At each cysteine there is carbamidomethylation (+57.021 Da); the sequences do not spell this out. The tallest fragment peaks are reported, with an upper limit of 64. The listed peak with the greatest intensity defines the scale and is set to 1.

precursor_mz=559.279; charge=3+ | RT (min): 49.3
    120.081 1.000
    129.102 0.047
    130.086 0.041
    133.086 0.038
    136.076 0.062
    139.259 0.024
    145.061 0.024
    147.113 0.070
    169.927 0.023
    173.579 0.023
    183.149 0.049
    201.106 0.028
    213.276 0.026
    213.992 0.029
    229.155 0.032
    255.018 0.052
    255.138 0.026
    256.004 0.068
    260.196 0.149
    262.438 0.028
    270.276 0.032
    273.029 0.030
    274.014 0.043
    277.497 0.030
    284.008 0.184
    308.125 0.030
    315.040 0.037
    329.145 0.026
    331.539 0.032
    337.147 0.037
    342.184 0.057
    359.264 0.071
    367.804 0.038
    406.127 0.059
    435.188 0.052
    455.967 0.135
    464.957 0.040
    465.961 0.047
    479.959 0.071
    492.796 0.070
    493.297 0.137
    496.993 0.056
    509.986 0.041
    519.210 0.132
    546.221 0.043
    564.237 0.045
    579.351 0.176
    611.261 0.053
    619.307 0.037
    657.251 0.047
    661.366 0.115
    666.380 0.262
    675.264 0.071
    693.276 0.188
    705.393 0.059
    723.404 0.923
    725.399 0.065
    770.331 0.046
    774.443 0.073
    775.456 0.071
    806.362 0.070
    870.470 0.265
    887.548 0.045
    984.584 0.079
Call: SSLM(ox)EELFGSGYVLK (0.99)
Modifications: oxidation on M4
Monoisotopic mass: 1674.8175 Da
Share of listed intensity explained: 63%
Cleavages seen: 10 of 14
From protein: Lebercilin-like protein (LCA5L, O95447)
Residues: 596-610
Protein's organism: Homo sapiens
Observed mass: 1674.815 Da
Order taken from the database: S1-M4, G11-Y12
Peak assignments: 120.081 imm. F, 723.404 y7, 870.470 y8, 666.380 y6, 693.276 b6, 579.351 y5, 260.196 y2, 519.210 internal LM(ox)EE, 359.264 y3, 675.264 b6-H2O, 147.113 y1, 806.362 b7, 136.076 imm. Y, 705.393 y7-H2O, 406.127 internal M(ox)EE, 435.188 b4, 129.102 y1-H2O, 564.237 b5, 546.221 b5-H2O, 130.086 y1-NH3, 308.125 internal SGY, 145.061 internal GS

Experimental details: The sample was obtained from Homo sapiens. enzyme=trypsin. MS/MS fragmentation: HCD.